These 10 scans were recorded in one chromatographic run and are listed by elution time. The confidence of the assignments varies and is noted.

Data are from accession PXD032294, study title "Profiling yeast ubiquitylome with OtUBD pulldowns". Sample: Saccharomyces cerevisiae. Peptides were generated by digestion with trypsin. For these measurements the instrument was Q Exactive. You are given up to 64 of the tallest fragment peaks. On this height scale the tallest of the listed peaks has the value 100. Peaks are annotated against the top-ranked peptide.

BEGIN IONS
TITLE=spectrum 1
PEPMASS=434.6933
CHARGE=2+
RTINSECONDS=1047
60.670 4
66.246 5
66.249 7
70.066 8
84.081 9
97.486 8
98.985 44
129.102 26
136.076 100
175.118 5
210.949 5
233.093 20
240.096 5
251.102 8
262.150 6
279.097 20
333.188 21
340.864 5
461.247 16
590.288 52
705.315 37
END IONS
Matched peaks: 175.118 is y1 | 262.150 is y2 | 333.188 is y3 | 461.247 is y4 | 590.288 is y5 | 705.315 is y6 | 279.097 is b2 | 251.102 is a2 | 136.076 is imm. Y
Candidate sequences:
1. YDEQASR (confidence 99%)
Share of listed intensity explained: 64%
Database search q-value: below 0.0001
Organism: Saccharomyces cerevisiae

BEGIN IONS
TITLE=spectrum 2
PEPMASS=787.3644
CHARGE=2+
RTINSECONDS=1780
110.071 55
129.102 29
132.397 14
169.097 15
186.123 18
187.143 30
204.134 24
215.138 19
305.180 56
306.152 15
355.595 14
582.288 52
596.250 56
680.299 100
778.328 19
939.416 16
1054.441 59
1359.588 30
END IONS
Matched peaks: 204.134 is y2 | 305.180 is y3 | 582.288 is y5 | 939.416 is y8 | 1054.441 is y9 | 596.250 is y10++ | 1359.588 is y12 | 680.299 is y12++ | 215.138 is b2 | 129.102 is y1-H2O | 186.123 is y2-H2O | 187.143 is a2 | 169.097 is int(PA) | 306.152 is int(PAH) | 110.071 is imm. H
Candidate sequences:
1. ITPAHDQNDYNTGK (confidence 99%)
Share of listed intensity explained: 92%
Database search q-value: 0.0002
Organism: Saccharomyces cerevisiae

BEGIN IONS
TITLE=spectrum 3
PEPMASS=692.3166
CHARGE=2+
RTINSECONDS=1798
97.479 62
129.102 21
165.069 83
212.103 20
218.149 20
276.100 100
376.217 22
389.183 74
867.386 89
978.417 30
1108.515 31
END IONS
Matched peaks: 218.149 is y2 | 376.217 is y4 | 867.386 is y9 | 1108.515 is y11 | 276.100 is b2 | 389.183 is b3 | 129.102 is y1-H2O | 978.417 is y10-NH3 | 212.103 is b2-CH4SO
Candidate sequences:
1. M[+15.9949]QLQGEM[+15.9949]SASAAK (confidence 90%)
Share of listed intensity explained: 74%
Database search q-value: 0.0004
Organism: Saccharomyces cerevisiae

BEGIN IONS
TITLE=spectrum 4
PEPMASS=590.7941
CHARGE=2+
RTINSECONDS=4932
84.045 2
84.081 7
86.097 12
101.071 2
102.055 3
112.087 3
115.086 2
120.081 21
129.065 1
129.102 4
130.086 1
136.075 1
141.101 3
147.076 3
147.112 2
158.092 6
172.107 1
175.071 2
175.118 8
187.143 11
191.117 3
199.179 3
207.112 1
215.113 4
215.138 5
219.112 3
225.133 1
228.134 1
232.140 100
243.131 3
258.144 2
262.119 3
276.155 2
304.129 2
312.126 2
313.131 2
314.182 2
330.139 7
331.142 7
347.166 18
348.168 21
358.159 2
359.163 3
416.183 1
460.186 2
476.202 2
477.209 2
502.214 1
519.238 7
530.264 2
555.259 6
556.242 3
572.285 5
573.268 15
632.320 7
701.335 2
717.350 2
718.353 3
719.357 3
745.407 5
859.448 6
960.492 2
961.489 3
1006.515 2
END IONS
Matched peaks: 147.112 is y1 | 276.155 is y2 | 519.238 is y4 | 632.320 is y5 | 745.407 is y6 | 859.448 is y7 | 1006.515 is y8 | 175.071 is b2 | 129.102 is y1-H2O | 130.086 is y1-NH3 | 258.144 is y2-H2O | 502.214 is y4-NH3 | 304.129 is b3-H2O | 147.076 is a2 | 84.045 is imm. E-H2O | 84.081 is imm. K-NH3 | 86.097 is imm. L/I | 102.055 is imm. E | 120.081 is imm. F
Candidate sequences:
1. SSFNLINEEK (confidence 99%)
Share of listed intensity explained: 24%
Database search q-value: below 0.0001
Organism: Saccharomyces cerevisiae

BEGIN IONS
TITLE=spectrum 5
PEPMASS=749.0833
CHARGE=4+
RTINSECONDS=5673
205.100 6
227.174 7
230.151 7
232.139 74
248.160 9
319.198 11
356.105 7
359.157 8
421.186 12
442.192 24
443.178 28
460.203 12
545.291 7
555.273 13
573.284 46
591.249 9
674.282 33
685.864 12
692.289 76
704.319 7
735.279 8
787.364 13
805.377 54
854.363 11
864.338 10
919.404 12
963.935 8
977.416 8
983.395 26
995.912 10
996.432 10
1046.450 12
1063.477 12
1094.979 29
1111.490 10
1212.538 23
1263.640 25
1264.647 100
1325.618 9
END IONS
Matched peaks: 248.160 is y2 | 319.198 is y3 | 854.363 is y8 | 983.395 is y9 | 1111.490 is y10 | 1212.538 is y11 | 1325.618 is y12 | 995.912 is y17++ | 1046.450 is y18++ | 1094.979 is y19++ | 591.249 is b5 | 692.289 is b6 | 805.377 is b7 | 230.151 is y2-H2O | 919.404 is y9-CH4SO | 674.282 is b6-H2O | 787.364 is b7-H2O | 205.100 is a2 | 359.157 is int(KDD) | 443.178 is int(PTED) | 460.203 is int(KDDT) | 735.279 is int(PTEDYE)
Candidate sequences:
1. TMKDDTIPTEDYEEITKESEM[+15.9949]GDATK (confidence 90%)
Share of listed intensity explained: 52%
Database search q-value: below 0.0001
Organism: Saccharomyces cerevisiae

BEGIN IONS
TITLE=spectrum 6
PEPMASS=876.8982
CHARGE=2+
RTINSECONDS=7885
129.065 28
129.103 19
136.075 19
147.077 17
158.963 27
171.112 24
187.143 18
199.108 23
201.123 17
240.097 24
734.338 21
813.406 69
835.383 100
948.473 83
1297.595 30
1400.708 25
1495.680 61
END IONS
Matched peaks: 734.338 is y6 | 835.383 is y7 | 948.473 is y8 | 1297.595 is y11 | 1495.680 is y13 | 129.103 is y1-H2O | 240.097 is b2-H2O | 171.112 is int(PT-CO) | 199.108 is int(PT) | 201.123 is int(SL)
Candidate sequences:
1. EQPTC[+45.9877]SLITGENWTK (confidence 90%)
Share of listed intensity explained: 66%
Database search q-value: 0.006
Organism: Saccharomyces cerevisiae

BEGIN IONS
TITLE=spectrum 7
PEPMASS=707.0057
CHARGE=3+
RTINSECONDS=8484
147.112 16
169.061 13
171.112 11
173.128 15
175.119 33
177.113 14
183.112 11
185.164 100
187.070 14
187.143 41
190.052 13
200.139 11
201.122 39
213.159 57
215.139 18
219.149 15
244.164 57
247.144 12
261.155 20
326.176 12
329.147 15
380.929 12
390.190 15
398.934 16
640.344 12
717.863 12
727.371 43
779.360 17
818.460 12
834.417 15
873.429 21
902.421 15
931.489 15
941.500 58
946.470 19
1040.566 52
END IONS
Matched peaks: 147.112 is y1 | 261.155 is y2 | 390.190 is y3 | 640.344 is y5 | 727.371 is y6 | 941.500 is y8 | 1040.566 is y9 | 187.070 is b2 | 169.061 is b2-H2O
Candidate sequences:
1. EGFENMEEIVTLSHLENK (confidence 90%)
Share of listed intensity explained: 28%
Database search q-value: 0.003
Organism: Saccharomyces cerevisiae

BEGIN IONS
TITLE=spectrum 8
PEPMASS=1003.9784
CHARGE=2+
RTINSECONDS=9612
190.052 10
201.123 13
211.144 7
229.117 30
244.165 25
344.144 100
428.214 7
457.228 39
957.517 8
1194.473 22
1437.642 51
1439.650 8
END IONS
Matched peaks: 244.165 is y2 | 1437.642 is y14 | 229.117 is b2 | 344.144 is b3 | 457.228 is b4 | 201.123 is a2 | 211.144 is int(LP) | 428.214 is int(PTQT)
Candidate sequences:
1. DLDLLPTQTLC[+45.9877]C[+45.9877]AGGAVPK (confidence 90%)
Share of listed intensity explained: 85%
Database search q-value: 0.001
Organism: Saccharomyces cerevisiae

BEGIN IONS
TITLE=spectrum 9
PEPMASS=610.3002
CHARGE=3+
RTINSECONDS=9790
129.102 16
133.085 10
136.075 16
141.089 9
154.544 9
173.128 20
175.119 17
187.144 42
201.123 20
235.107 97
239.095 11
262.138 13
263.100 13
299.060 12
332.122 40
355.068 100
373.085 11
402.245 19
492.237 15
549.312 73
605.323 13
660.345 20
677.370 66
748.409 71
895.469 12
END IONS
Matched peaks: 175.119 is y1 | 402.245 is y3 | 549.312 is y4 | 677.370 is y5 | 748.409 is y6 | 895.469 is y7 | 263.100 is b2 | 660.345 is y5-NH3 | 332.122 is b3-H2O | 235.107 is a2 | 173.128 is int(SI-CO) | 201.123 is int(SI)
Candidate sequences:
1. DFSILDENFAQFLNR (confidence 99%)
Share of listed intensity explained: 63%
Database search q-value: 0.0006
Organism: Saccharomyces cerevisiae

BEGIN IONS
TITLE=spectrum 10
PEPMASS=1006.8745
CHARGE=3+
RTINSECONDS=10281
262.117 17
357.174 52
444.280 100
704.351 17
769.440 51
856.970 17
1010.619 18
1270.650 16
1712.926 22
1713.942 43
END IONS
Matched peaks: 444.280 is y4 | 769.440 is y7 | 1010.619 is y9 | 1712.926 is y15 | 856.970 is y15++ | 357.174 is b3 | 704.351 is b6 | 262.117 is int(FN) | 1713.942 is y15 isotope
Candidate sequences:
1. VEQFLSIFNLDPETIFDLKPLDPTVK (confidence 60%)